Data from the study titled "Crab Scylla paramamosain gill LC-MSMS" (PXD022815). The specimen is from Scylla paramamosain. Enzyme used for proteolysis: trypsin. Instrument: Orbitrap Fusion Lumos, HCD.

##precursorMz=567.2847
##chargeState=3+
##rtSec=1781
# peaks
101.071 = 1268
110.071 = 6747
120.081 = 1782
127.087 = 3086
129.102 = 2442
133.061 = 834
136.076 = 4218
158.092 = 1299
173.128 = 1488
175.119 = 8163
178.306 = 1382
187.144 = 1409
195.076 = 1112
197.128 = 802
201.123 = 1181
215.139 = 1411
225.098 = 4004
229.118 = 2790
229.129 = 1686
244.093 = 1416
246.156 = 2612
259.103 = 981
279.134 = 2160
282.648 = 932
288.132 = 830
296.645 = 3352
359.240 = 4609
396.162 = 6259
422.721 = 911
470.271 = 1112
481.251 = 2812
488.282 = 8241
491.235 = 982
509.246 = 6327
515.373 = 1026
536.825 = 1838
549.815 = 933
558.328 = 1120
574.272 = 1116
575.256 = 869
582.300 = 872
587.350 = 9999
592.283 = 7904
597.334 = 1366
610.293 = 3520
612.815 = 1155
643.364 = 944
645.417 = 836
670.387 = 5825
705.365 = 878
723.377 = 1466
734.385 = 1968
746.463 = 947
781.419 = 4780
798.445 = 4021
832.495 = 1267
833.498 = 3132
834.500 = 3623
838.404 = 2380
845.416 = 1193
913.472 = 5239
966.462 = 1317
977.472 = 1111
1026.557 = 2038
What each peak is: {"587.350": "y5", "488.282": "y4", "175.119": "y1", "592.283": "b6-H2O", "110.071": "imm H", "509.246": "b5", "396.162": "b4", "670.387": "y6-CH4SO", "913.472": "y8-CH4SO", "359.240": "y3", "798.445": "y7-CH4SO", "225.098": "b2", "610.293": "b6", "296.645": "b6-H2O^2", "481.251": "a5", "229.118": "int(LD)", "246.156": "y2", "838.404": "b8", "1026.557": "y9-CH4SO", "734.385": "y6", "229.129": "y2-NH3", "723.377": "b7", "244.093": "int(DQ)", "215.139": "int(LT)", "187.144": "int(LT-CO)", "966.462": "b9", "158.092": "y1-NH3", "101.071": "imm Q", "845.416": "y7-NH3", "201.123": "int(LD-CO)", "470.271": "y4-H2O", "977.472": "y8", "491.235": "b5-H2O", "259.103": "int(SGN)", "422.721": "y7-H2O^2", "705.365": "b7-H2O", "582.300": "a6", "197.128": "int(LT-H2O)"}
Candidate: HSGNLTLDQM[Oxidation]VEIAR
Chance of being right: 99%
Modified residues: oxidation on M10 | Theoretical neutral mass: 1698.8359 Da | Intensity explained: 73% | Bond coverage: 12 of 14 | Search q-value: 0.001 | Protein match: Large ribosomal subunit protein uL11 (O3P69_020239, A0AAW0TLR2) | Species: Scylla paramamosain | Observed mass: 1698.832 Da